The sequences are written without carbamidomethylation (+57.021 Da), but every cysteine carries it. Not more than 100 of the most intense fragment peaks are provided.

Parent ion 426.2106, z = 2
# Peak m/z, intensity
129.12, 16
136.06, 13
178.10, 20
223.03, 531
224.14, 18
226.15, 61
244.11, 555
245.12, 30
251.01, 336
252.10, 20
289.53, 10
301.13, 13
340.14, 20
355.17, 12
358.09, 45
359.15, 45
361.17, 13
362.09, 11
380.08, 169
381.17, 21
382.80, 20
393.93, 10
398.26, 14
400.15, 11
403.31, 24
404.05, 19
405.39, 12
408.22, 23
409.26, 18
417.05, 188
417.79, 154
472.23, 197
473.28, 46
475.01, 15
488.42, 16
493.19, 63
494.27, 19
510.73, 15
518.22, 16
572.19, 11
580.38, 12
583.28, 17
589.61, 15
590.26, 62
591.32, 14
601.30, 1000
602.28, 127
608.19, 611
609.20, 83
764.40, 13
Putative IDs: {"SYELDPK": "almost certain"}
PTMs: none | Formula: C38H58N8O14 | Calculated mass: 850.4072 Da | Bonds covered: 4 of 6 | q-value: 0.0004 | Neutral mass: 850.407 Da
Ions assigned: 601.30: y5+, 608.19: b5+, 244.11: y2+, 223.03: a2+, 251.01: b2+, 472.23: y4+, 417.05: precursor-H2O++, 380.08: b3+, 602.28: y5+ M+1, 609.20: b5+ M+1, 493.19: b4+, 590.26: b5-H2O+, 226.15: y2-H2O+, 473.28: y4+ M+1, 359.15: y3+, 381.17: b3+ M+1, 494.27: b4+ M+1, 591.32: b5-H2O+ M+1

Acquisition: Sample species: Bacillus subtilis subsp. subtilis str. 168. Conditions of this sample: strain: 168 trp+; material: cells (intracellular proteins); extract: Lys-C digest; method: LTQ Orbitrap Elite, CID. The spectra were recorded with CID fragmentation. Expect fragment mass errors of up to 0.5 m/z.